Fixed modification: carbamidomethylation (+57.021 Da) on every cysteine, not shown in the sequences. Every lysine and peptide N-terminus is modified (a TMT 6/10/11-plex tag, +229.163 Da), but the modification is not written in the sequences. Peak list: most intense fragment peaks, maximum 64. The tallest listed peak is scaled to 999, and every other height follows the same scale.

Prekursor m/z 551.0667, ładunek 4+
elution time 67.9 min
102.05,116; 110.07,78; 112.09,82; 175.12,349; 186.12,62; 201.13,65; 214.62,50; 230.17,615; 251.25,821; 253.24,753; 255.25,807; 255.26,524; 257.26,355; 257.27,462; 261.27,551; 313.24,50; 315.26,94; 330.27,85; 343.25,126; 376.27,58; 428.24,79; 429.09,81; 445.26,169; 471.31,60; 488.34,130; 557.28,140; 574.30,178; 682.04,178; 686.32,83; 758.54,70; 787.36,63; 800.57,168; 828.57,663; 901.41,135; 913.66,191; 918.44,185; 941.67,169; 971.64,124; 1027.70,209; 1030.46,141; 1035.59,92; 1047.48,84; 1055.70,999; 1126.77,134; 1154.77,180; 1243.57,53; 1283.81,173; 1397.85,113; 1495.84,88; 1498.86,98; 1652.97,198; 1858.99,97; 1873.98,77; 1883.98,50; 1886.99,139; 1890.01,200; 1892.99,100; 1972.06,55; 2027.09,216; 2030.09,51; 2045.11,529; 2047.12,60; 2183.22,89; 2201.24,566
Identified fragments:
102.05,immonium E
112.09,immonium R-NH3
175.12,y1
214.62,y3-NH3++
230.17,intact tag
315.26,a1
343.25,b1
428.24,y3-NH3
445.26,y3
471.31,b2
557.28,y4-NH3
574.30,y4
686.32,y5-NH3
787.36,y6-NH3
800.57,a3
828.57,b3
901.41,y7-NH3
918.44,y7
1027.70,a5
1030.46,y8-NH3
1047.48,y8
1055.70,b5
1126.77,a6
1154.77,b6
1243.57,y10-NH3
1283.81,b7
1397.85,b8
1858.99,y13
2201.24,prec
Shortlist:
  LQKINVENTEENRR - secure, 99%
PTMs: only the fixed ones | Bond coverage: 10 of 13 | Precursor neutral mass: 2200.238 Da

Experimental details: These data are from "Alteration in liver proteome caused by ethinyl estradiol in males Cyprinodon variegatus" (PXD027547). The sample was obtained from Cyprinodon variegatus. The study asks how the synthetic estrogen ethinyl estradiol changes the liver proteome of adult male sheepshead minnow. Fish were exposed to 100 ng/L ethinyl estradiol or a DMSO solvent control for 7 days. Five pools per treatment, each of three fish, were labelled in one TMT10-plex set and split into 8 fractions. The sample: run type: fraction series; material: liver; sex: male; TMT mix: 5 ethinyl estradiol 100 ng/L pools and 5 solvent control (DMSO) pools; time: 7 days exposure. The peptides result from digestion with trypsin. The spectra were recorded on LTQ Orbitrap Elite.